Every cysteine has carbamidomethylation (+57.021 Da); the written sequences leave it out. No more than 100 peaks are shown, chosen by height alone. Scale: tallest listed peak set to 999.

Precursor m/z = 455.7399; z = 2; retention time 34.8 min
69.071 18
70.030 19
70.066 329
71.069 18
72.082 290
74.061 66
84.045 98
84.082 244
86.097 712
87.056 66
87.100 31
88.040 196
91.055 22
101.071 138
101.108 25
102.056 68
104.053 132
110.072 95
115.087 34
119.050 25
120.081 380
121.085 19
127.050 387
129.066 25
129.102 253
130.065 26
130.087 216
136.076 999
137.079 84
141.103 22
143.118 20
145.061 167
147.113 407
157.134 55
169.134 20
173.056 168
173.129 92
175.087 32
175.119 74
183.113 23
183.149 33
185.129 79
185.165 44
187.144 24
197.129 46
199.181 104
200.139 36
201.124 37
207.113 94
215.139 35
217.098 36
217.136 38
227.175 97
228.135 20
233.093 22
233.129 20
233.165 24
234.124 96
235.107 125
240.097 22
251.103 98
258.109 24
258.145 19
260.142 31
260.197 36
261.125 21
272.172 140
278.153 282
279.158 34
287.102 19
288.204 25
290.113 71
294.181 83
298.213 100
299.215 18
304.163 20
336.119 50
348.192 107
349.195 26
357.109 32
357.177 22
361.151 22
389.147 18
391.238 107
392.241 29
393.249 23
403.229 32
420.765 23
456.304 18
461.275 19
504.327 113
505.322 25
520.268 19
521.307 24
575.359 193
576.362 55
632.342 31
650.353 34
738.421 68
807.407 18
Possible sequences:
#1 GDYALIMK [99%]
Modifications: none | Theoretical neutral mass: 909.4630 Da | Error: +2.5 ppm | Share of listed intensity explained: 59% | Observed mass: 909.465 Da | Residues whose order the peaks leave open: G1-D2
Fragment ions: Imm-K-NH3 (84.08) | Imm-L/I (86.10) | Imm-L/I iso1 (87.10) | Imm-D (88.04) | Imm-K (101.11) | Imm-M (104.05) | y1-H2O (129.10) | y1-NH3 (130.09) | Imm-Y (136.08) | Imm-Y iso1 (137.08) | a2 (145.06) | y1 (147.11) | int. AL-CO (157.13) | b2 (173.06) | int. AL (185.13) | int. LI-CO (199.18) | int. YA-CO (207.11) | int. LI (227.18) | int. YA (235.11) | y2-H2O (260.14) | y2-NH3 (261.13) | y2 (278.15) | y2 iso1 (279.16) | int. ALI (298.21) | int. ALI iso1 (299.22) | b3 (336.12) | int. YAL (348.19) | int. YAL iso1 (349.20) | b4-H2O (389.15) | y3 (391.24) | y3 iso1 (392.24) | int. YALI (461.28) | y4 (504.33) | y5 (575.36) | y5 iso1 (576.36) | y6 (738.42)

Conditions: Enzyme used for proteolysis: trypsin. Dissociation method: HCD.